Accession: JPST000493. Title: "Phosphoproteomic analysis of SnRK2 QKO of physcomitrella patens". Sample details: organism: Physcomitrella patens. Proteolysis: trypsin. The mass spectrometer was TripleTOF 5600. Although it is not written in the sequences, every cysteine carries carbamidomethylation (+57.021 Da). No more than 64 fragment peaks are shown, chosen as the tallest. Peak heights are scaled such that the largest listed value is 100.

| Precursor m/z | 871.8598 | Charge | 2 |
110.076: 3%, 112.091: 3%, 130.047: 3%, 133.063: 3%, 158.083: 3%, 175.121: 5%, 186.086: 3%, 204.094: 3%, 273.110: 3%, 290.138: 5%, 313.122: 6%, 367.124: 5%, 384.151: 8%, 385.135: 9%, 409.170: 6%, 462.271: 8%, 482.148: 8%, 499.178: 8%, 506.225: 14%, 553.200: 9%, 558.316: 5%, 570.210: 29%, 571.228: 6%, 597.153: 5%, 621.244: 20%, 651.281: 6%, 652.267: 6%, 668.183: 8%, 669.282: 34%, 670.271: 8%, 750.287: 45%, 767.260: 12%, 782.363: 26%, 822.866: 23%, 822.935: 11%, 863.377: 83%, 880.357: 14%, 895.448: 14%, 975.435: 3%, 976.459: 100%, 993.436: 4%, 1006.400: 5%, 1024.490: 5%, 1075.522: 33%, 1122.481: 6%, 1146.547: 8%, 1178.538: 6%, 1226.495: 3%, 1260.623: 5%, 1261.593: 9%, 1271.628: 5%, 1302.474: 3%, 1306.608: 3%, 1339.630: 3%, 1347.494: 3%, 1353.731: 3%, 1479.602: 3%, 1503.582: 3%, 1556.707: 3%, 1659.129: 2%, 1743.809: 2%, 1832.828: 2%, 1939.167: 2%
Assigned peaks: 175.121 -> y1 +R, 506.225 -> y4 +DTD, 621.244 -> y5 +D, 750.287 -> y6 +E, 863.377 -> y7 +L, 976.459 -> y8 +I, 1075.522 -> y9 +V, 1146.547 -> y10 +A, 1260.623 -> y11 +N, 597.153 -> b5, 668.183 -> b6 +A, 767.260 -> b7 +V, 880.357 -> b8 +I, 993.436 -> b9 +L, 1122.481 -> b10 +E, 385.135 -> b4-H3PO4, 499.178 -> b5-H3PO4, 570.210 -> b6-H3PO4, 669.282 -> b7-H3PO4, 782.363 -> b8-H3PO4, 895.448 -> b9-H3PO4, 975.435 -> b9-H2O, 1024.490 -> b10-H3PO4, 822.866 -> precursor-H3PO4 2+, 186.086 -> internal NA
Top candidate: DAS[Phospho]ENAVILEDDTDR, probability 0.99
PTMs: phosphorylation on S3 | Elemental formula: C66H108N19O34P | Monoisotopic mass: 1741.7044 Da | Precursor mass error: +0.4 ppm | Intensity explained: 75% | Backbone bonds with an ion: 9 of 14 | Precursor neutral mass: 1741.705 Da